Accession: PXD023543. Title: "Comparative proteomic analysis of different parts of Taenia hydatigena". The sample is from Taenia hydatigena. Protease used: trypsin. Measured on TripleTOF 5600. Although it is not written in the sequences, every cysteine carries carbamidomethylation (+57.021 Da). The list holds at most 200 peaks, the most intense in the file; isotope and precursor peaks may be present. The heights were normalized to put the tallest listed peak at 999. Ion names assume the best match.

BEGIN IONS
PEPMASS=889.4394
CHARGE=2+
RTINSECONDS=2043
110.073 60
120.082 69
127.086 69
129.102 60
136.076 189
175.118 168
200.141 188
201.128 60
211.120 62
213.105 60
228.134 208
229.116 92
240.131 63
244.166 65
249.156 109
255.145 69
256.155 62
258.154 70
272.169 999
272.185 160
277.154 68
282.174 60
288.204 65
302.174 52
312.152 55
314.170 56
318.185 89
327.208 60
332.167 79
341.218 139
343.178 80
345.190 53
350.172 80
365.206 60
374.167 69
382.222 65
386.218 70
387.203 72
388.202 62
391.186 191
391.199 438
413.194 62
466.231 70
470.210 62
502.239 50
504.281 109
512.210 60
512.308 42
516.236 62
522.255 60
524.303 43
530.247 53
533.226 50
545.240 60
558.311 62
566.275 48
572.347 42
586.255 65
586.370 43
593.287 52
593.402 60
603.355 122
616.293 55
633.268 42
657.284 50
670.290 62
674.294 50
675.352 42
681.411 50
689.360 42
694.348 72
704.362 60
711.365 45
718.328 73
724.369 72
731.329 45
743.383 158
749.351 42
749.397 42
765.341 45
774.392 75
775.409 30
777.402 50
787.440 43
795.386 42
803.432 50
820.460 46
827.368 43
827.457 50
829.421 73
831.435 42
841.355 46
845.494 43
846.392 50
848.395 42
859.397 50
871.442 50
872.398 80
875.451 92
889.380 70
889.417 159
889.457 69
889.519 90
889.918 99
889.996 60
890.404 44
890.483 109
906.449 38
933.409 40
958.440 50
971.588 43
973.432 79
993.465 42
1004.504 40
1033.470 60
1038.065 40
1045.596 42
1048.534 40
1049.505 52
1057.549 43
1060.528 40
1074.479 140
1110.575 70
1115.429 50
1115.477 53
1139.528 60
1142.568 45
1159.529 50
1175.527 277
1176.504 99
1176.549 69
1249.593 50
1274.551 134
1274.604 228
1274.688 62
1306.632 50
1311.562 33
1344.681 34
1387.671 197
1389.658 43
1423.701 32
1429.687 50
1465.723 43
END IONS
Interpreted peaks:
* 175.118 = y(1) +R
* 272.169 = y(2) +P
* 387.203 = y(3) +D
* 743.383 = y(6) +GWI
* 973.432 = y(8) +DD
* 1074.479 = y(9) +T
* 1175.527 = y(10) +T
* 1274.604 = y(11) +V
* 1387.671 = y(12) +L
* 694.348 = y(12) 2+
* 228.134 = b(2) +NL
* 391.199 = b(3) +Y
* 504.281 = b(4) +L
* 603.355 = b(5) +V
* 255.145 = y(2)-NH3
* 374.167 = b(3)-NH3
* 787.440 = b(7)-H2O
* 200.141 = a(2)
* 229.116 = int ID
* 277.154 = int LY
* 136.076 = imm Y
Possible identities:
* NLYLVTTDDGWIDPR (0.99)
PTMs: none; Chemical formula: C80H120N20O26; Calculated monoisotopic mass: 1776.8683 Da; Precursor mass error: -2.3 ppm; Cleavages seen: 10 of 14; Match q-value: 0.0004; Measured neutral mass: 1776.864 Da; Order not shown by the fragments: N1-L2, G10-I12